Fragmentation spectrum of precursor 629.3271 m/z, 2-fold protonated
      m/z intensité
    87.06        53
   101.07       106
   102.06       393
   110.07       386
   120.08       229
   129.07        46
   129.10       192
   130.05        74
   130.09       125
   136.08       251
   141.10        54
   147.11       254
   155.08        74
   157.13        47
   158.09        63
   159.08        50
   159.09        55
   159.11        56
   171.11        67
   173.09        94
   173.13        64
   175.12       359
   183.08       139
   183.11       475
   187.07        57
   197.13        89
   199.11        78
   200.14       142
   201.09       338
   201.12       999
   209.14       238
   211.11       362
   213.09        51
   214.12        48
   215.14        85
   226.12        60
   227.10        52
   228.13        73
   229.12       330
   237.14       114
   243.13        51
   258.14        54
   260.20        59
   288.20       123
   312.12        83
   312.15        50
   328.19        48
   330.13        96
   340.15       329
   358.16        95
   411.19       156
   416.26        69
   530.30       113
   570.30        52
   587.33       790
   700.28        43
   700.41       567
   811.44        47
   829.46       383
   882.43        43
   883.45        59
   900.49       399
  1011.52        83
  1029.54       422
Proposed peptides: {"EVEAELGNQLR": "99%"}
Mods: none
Chemical formula: C52H88N16O20
Intensity explained: 66%
Backbone bonds with an ion: 9 of 10
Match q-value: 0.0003
Protein's organism: Caenorhabditis elegans
Marked peaks:
ion	m/z
y1	175.12
y2	288.20
y3	416.26
y4	530.30
y5	587.33
y6	700.41
y7	829.46
y8	900.49
y9	1029.54
b2	229.12
b3	358.16
y1-NH3	158.09
y5-NH3	570.30
y7-H2O	811.44
y9-H2O	1011.52
b2-H2O	211.11
b3-H2O	340.15
b4-H2O	411.19
a1	102.06
a2	201.12
int. LG	171.11
int. EA-CO	173.09
int. EA-H2O	183.08
int. EA	201.09
int. EL-CO	215.14
int. EL	243.13
int. EAE-H2O	312.12
int. EAE	330.13
imm. N	87.06
imm. Q	101.07

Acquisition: Species listed for the study: Caenorhabditis elegans and Homo sapiens. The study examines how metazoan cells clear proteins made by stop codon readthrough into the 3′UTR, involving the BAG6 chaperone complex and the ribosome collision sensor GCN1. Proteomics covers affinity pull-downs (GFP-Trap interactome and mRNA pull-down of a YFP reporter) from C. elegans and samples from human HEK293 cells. Digest: trypsin. Fragmentation was carried out by HCD, with Q Exactive HF as the instrument.